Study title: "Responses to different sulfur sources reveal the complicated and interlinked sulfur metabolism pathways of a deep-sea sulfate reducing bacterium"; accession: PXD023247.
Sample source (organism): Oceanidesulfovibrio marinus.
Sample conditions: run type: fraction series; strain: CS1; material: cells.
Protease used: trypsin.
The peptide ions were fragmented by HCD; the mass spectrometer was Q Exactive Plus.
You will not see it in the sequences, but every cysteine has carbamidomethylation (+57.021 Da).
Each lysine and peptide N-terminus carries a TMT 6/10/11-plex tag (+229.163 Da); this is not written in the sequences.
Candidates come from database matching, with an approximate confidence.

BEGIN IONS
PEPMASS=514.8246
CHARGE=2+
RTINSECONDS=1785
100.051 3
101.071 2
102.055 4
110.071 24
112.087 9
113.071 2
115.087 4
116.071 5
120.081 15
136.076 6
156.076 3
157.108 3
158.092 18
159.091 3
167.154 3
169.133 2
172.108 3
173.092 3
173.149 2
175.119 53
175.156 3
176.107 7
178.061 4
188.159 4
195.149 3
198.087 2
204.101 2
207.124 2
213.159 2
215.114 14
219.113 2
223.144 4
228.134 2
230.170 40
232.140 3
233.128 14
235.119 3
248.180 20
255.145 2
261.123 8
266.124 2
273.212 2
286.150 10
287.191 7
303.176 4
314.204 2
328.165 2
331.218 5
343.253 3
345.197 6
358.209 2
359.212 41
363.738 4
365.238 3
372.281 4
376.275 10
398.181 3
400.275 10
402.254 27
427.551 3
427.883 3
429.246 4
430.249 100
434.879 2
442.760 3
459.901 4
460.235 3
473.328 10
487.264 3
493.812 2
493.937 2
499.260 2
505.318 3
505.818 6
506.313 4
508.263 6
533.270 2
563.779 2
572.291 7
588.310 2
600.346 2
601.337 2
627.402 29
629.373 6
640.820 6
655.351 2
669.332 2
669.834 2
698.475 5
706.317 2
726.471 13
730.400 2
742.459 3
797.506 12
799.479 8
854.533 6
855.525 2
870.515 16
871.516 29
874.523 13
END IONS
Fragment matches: 175.119 y1 +R | 232.140 y2 +G | 303.176 y3 +A | 629.373 y6 +LNV | 742.459 y7 +L | 287.191 b1 +G | 400.275 b2 +L | 627.402 b4 +LN | 726.471 b5 +V | 797.506 b6 +A | 854.533 b7 +G | 157.108 y1-H2O | 158.092 y1-NH3 | 215.114 y2-NH3 | 286.150 y3-NH3 | 499.260 y5-NH3 | 372.281 a2 | 698.475 a5 | 505.818 p-H2O++ | 506.313 p-NH3++ | 228.134 int(VAG) | 112.087 imm. R-NH3 | 230.170 tag ion
Best match: GLLNVAGR (firm)
Calculated mass: 1027.6341 Da
Precursor error: +0.5 ppm
Bond coverage: 6 of 7
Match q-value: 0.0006
Protein's organism: Oceanidesulfovibrio marinus
Order not shown by the fragments: L3-N4